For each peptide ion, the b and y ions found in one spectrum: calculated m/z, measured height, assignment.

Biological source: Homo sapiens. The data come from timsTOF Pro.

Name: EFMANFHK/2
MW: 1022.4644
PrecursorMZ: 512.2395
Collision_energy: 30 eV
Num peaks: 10
277.118 480 b(2)
284.172 519 y(2)
408.159 429 b(3)
431.240 488 y(3)
479.196 148 b(4)
545.283 406 y(4)
616.320 191 y(5)
747.361 999 y(6)
877.366 316 b(7)
894.429 195 y(7)

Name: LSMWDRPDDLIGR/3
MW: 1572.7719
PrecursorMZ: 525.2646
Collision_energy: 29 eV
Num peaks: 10
458.309 207 y(4)
471.262 325 y(8)^2
501.229 364 b(8)^2
528.775 260 y(9)^2
573.336 403 y(5)
621.815 685 y(10)^2
687.335 333 y(11)^2
730.851 999 y(12)^2
785.415 210 y(7)
1116.478 249 b(9)

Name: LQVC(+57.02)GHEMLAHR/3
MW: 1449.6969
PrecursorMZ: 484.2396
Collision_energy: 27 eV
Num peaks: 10
475.735 940 y(8)^2
496.299 461 y(4)
555.750 727 y(9)^2
605.284 650 y(10)^2
627.340 633 y(5)
669.314 851 y(11)^2
756.382 999 y(6)
893.441 372 y(7)
950.463 751 y(8)
1110.493 372 y(9)

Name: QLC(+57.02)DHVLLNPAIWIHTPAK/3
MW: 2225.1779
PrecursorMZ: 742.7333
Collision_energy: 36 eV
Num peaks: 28
315.203 424 y(3)
377.171 309 b(6)^2
416.250 405 y(4)
483.282 332 y(8)^2
490.255 505 b(8)^2
517.208 193 b(4)
518.801 524 y(9)^2
547.277 482 b(9)^2
553.309 312 y(5)
567.327 575 y(10)^2
595.803 517 b(10)^2
631.322 999 b(11)^2
654.266 285 b(5)
666.393 301 y(6)
737.432 328 y(13)^2
753.335 509 b(6)
852.473 174 y(7)
866.419 301 b(7)
905.975 474 b(15)^2
913.010 393 y(16)^2
965.557 756 y(8)
979.503 359 b(8)
993.025 386 y(17)^2
1040.543 228 b(18)^2
1093.546 343 b(9)
1133.647 262 y(10)
1247.690 69 y(11)
1374.720 297 b(12)

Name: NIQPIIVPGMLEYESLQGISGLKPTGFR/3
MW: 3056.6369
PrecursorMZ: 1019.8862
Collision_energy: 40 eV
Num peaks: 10
356.193 999 b(3)
453.246 362 b(4)
566.330 297 b(5)
577.309 599 y(5)
630.857 529 y(12)^2
818.488 330 y(7)
875.535 421 b(8)
1132.647 340 y(11)
1140.588 486 y(21)^2
1351.733 508 y(25)^2

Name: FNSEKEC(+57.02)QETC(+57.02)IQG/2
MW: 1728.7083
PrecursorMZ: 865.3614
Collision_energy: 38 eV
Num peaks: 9
204.098 999 y(2)
478.193 974 b(4)
578.260 345 y(5)
735.331 567 b(6)
1023.420 136 b(8)
1152.463 487 b(9)
1253.510 314 b(10)
1413.541 351 b(11)
1526.625 278 b(12)

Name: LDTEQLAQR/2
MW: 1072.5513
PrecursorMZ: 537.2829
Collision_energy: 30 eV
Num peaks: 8
303.178 999 y(2)
374.215 847 y(3)
487.299 232 y(4)
615.357 703 y(5)
700.351 567 b(6)
744.400 551 y(6)
845.448 599 y(7)
960.474 224 y(8)

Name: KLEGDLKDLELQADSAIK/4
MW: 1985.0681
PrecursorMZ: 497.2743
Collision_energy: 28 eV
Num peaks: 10
371.229 447 b(3)
418.266 812 y(4)
428.250 690 b(4)
450.245 999 b(8)^2
506.787 894 b(9)^2
533.293 650 y(5)
604.330 625 y(6)
656.361 503 b(6)
784.456 479 b(7)
1141.610 788 b(10)

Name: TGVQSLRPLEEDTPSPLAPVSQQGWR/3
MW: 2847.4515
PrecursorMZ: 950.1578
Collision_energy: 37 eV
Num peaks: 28
479.249 436 y(8)^2
514.767 999 y(9)^2
541.304 465 b(10)^2
546.278 325 y(4)
586.320 275 b(6)
619.836 419 y(11)^2
674.337 354 y(5)
711.878 296 y(13)^2
713.862 617 b(13)^2
742.421 226 b(7)
761.369 284 y(6)
762.389 210 b(14)^2
762.402 423 y(14)^2
805.905 481 b(15)^2
819.915 428 y(15)^2
860.437 193 y(7)
946.492 374 b(18)^2
952.557 308 b(9)
957.490 711 y(8)
1028.527 321 y(9)
1081.600 173 b(10)
1132.077 354 y(20)^2
1141.611 374 y(10)
1238.664 292 y(11)
1325.670 185 b(12)
1325.696 49 y(12)
1422.749 456 y(13)
1426.717 177 b(13)